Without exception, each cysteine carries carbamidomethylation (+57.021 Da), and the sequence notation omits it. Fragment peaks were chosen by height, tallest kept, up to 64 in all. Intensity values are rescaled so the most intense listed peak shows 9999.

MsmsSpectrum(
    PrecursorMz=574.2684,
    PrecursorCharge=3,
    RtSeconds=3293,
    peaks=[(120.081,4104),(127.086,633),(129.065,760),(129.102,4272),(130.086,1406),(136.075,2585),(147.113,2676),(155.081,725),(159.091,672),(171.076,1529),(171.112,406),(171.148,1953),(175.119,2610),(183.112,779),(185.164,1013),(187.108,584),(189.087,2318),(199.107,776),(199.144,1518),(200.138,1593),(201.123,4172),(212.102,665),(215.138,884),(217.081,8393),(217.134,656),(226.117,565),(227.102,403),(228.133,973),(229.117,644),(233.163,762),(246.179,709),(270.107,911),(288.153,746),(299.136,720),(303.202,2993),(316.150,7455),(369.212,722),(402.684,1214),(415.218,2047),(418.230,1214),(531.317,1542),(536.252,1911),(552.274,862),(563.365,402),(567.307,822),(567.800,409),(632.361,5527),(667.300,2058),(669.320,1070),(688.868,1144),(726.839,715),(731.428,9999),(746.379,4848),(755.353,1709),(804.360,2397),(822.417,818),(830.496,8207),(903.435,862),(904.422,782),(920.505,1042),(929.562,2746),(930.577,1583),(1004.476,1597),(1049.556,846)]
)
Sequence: GGPGDSFVTVHFESER, probability 99%
Modified residues: none; Molecular formula: C75H109N21O26; Calculated monoisotopic mass: 1719.7853 Da; Mass error: -1.1 ppm; Bonds covered: 10 of 15; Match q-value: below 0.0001; Neutral mass: 1719.783 Da; Order not shown by the fragments: S6-F7, F12-E15
Peak assignments: 120.081 is F immonium, 175.119 is y1, 212.102 is b3, 402.684 is y6++, 536.252 is y14+++, 552.274 is y9++, 667.300 is y5, 669.320 is y11++, 726.839 is y12++, 755.353 is y13++, 804.360 is y6, 903.435 is y7, 1004.476 is y8
Apparently also in the isolation window: TDVVVTIDGVK, charge 2, m/z 573.32; its peaks: 147.113 is y1, 217.081 is b2, 246.179 is y2, 303.202 is y3, 316.150 is b3, 415.218 is b4, 418.230 is y4, 632.361 is y6, 731.428 is y7, 830.496 is y8, 929.562 is y9

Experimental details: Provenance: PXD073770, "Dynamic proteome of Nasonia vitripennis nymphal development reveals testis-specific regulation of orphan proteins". The origin of the sample is Nasonia vitripennis. The peptides result from digestion with trypsin. The spectra were recorded on Q Exactive HF.